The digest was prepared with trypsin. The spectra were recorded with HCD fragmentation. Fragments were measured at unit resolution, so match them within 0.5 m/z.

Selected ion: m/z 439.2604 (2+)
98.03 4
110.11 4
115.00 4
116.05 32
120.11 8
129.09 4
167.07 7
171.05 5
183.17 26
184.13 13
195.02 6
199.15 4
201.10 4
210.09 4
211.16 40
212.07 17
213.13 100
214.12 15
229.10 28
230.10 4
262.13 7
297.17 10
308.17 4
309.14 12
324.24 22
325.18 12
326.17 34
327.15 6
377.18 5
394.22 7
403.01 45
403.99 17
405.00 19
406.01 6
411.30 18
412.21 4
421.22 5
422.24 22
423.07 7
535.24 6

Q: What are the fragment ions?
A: 98.03 y1-18; 116.05 y1; 195.02 y2-18; 201.10 a2; 211.16 b2-18; 213.13 y2; 229.10 b2; 309.14 b3-17; 326.17 y3 or b3; 421.22 b4-18; 422.24 b4-17; 423.07 b4-17 isotope; 535.24 b5-17

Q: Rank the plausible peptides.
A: NNPLILPP
Estimated confidence: 99%

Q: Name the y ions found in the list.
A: y1 and y2.

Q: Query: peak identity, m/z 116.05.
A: The peak at m/z 116.05 is y1: the last residue (P), charge 1+.

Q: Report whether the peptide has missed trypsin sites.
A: No, none.

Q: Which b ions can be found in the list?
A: b2.